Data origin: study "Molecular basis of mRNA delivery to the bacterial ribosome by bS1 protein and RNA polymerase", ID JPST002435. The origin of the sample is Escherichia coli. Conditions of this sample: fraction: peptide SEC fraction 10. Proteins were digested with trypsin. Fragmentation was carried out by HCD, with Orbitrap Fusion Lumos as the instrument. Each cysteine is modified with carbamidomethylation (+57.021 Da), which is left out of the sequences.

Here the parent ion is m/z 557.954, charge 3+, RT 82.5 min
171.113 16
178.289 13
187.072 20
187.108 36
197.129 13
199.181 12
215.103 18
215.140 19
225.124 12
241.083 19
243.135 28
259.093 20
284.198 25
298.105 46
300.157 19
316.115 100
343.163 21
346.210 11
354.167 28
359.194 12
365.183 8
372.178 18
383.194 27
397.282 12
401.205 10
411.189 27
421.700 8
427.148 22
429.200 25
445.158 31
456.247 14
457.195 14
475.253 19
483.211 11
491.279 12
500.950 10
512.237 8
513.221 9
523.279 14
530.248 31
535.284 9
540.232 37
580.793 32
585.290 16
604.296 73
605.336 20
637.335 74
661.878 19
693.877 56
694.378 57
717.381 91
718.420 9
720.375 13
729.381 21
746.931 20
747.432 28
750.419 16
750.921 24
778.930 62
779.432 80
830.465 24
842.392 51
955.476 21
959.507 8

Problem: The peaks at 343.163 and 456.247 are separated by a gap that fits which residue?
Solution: The residue mass of leucine or isoleucine (L/I) is 113.084, which matches the gap of 113.084.

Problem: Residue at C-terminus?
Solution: Lysine [K].

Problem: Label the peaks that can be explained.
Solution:
ion	m/z
y3	346.210
y4	475.253
y5	604.296
y6	717.381
y6(2+)	359.194
y7	830.465
y8	959.507
y12(2+)	729.381
b2	215.103
b3	343.163
b4	456.247
b5	585.290
b7	842.392
b8	955.476
y9-H2O(2+)	535.284
y12-H2O(2+)	720.375
a2	187.108
LEE-H2O internal	354.167
LEE internal	372.178

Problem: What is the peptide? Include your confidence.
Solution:
- DVQLEQELLEEAQK [confident, 99%]

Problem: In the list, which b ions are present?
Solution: b2, b3, b4, b5, b7 and b8.